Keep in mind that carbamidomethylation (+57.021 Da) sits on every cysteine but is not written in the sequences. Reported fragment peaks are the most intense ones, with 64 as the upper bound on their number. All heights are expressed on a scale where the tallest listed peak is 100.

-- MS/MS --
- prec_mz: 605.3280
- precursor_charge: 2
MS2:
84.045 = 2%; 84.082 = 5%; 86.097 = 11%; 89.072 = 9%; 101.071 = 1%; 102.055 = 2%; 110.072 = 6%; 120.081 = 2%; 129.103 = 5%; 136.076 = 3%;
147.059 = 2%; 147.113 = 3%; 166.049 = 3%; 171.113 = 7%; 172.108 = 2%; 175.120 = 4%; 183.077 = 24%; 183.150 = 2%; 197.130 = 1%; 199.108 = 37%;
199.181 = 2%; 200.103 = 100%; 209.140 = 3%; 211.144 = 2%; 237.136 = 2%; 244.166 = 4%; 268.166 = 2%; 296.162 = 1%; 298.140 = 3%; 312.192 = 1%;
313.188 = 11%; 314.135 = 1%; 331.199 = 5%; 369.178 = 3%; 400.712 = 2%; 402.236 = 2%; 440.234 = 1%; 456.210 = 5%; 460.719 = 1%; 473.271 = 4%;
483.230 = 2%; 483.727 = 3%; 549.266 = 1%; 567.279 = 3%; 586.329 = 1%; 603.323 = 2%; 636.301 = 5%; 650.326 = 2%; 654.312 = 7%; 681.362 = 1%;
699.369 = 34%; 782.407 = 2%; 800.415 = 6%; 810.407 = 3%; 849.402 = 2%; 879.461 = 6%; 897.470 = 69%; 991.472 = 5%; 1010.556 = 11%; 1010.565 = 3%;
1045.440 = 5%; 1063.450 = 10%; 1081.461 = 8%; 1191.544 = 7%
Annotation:
- y1, 147.113
- y2, 244.166
- y3, 331.199
- y4, 402.236
- y5, 473.271
- y7, 699.369
- y8, 800.415
- y8^2, 400.712
- y9, 897.470
- y10, 1010.556
- b2, 200.103
- b3, 313.188
- b9, 879.461
- y1-H2O, 129.103
- y7-H2O, 681.362
- y8-H2O, 782.407
- y9-H2O^2, 440.234
- b2-NH3, 183.077
- b3-NH3, 296.162
- a2, 172.108
- int. PT-CO, 171.113
- int. LP-CO, 183.150
- int. PT, 199.108
- int. LP, 211.144
- int. PEA, 298.140
- int. LPT, 312.192
- int. PEAA, 369.178
- int. PEAAS, 456.210
- int. PTPEAA, 567.279
- Imm-E-H2O, 84.045
- Imm-K-NH3, 84.082
- Imm-L/I, 86.097
- Imm-Q, 101.071
- Imm-E, 102.055
Peptide call: AQLPTPEAASPK
Confidence in the match: firm
Molecular formula: C53H88N14O18 | Calculated monoisotopic mass: 1208.6401 Da | Intensity explained: 78% | Protein: S-adenosyl-L-methionine-dependent methyltransferase (SMACR_06301, A0A8S8Z9E5) | Residues the ladder does not order: A1-Q2, P6-E7

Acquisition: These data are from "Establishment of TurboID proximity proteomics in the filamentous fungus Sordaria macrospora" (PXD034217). Species sampled: Sordaria macrospora. Conditions of this sample: material: mycelium; medium: Sordaria Westergaard's medium with 50 nM biotin and 40 mg/L arginine; time: 4 days growth; treatment: biotin boost 10 µM, 30 min; extract: biotin affinity purification (Strep-Tactin). Proteins were digested with trypsin. Instrument = Q Exactive HF. The peak lists were processed by MaxQuant, which moves fragments of known charge to their 1+ m/z.